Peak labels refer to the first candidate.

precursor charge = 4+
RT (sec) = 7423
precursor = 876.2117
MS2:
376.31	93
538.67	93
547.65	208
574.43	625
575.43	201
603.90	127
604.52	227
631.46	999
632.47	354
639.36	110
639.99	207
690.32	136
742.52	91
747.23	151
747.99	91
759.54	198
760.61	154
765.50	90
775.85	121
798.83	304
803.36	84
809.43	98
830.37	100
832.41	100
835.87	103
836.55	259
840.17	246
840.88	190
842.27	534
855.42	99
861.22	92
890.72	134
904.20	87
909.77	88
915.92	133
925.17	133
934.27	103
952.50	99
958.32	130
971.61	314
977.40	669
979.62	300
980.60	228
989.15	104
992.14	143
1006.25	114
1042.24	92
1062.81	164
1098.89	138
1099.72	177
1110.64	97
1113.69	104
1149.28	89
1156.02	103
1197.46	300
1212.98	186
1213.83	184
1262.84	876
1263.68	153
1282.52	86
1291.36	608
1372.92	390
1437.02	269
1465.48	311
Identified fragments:
| m/z | ion |
|---|---|
| 376.31 | y1 +K[+229.1629] |
| 574.43 | y3 +PT |
| 631.46 | y4 +G |
| 759.54 | y5 +Q |
| 979.62 | y7 +GY |
| 977.40 | y16++ |
| 1062.81 | y18++ +NG |
| 547.65 | b8++ |
| 603.90 | b9++ +I |
| 639.36 | b10++ +A |
| 747.23 | b12++ +TN |
| 840.17 | b14++ +GE |
| 890.72 | b15++ +T |
| 934.27 | b16++ +S |
| 1042.24 | b18++ +DT |
| 1098.89 | b19++ +L |
| 1156.02 | b20++ +N |
| 1212.98 | b21++ +N |
| 742.52 | y5-NH3 |
| 925.17 | b16-H2O++ |
| 575.43 | y3 M+1 |
| 632.47 | y4 M+1 |
| 980.60 | y7 M+1 |
What it could be:
- [+229.1629]-HGIILNSEIATNGETSDTLNNVGYQGPTK[+229.1629] (99%)
PTMs: a TMT 6/10/11-plex tag on the N-terminus and a TMT 6/10/11-plex tag on K29; Explained intensity: 42%; Backbone bonds with an ion: 18 of 28; Protein's organism: Homo sapiens; Observed mass: 3500.818 Da; Residues whose order the peaks leave open: H1-E8, D17-T18, G23-Y24, P27-T28

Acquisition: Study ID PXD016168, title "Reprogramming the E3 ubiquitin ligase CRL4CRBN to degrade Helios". The sample was sourced from Homo sapiens. Experimental condition: run type: fraction series; strain: Jurkat; material: cells; health: T-cell acute lymphoblastic leukemia cell line; time: 4 hours; tmt channels: vehicle (DMSO) x3, ALV1 1 µM, ALV2 1 µM; fraction: 22. Proteins were subjected to digestion with trypsin. Which instrument and fragmentation? Orbitrap Fusion Lumos and CID. Fragment tolerance: 0.5 m/z.